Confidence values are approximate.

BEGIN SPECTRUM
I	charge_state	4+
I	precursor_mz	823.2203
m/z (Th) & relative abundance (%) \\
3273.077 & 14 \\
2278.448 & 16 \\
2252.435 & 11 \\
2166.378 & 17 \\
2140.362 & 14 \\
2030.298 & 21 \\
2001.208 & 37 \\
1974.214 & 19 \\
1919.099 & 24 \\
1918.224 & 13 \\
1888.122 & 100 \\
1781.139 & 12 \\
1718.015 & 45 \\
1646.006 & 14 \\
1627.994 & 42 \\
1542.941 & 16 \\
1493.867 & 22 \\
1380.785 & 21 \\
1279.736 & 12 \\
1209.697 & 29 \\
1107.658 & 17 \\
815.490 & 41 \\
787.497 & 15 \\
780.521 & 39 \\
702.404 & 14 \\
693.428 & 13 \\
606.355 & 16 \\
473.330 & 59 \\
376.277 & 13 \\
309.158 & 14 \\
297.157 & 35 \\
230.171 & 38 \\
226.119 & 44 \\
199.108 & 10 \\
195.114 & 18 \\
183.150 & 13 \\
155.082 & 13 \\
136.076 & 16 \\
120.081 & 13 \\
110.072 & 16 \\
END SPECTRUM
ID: [TMT6plex]-FLDPLPTSGITPGATVLTASGQTVGK[TMT6plex]FR [low]
Peak identities: 815.490 [b5], 230.171 [intact tag], 1919.099 [y17], 1493.867 [y12], 1380.785 [y11], 787.497 [a5], 702.404 [b4], 120.081 [imm. F], 1279.736 [y10]

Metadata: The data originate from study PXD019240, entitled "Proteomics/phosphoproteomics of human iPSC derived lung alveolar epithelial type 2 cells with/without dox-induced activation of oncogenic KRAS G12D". The sample under study is from Homo sapiens. Sample details: strain: iPSC line with NKX2-1 GFP and SFTPC tdTomato reporters; material: iPSC-derived alveolar epithelial type 2 cells; genotype: doxycycline-inducible KRAS G12D in AAVS1; extract: whole proteome; tmt mix: doxycycline vs vehicle. Proteolysis: trypsin. Spectra were acquired on Q Exactive HF-X. Multiply charged fragments may be listed at their singly charged m/z, since the data were charge-deconvoluted.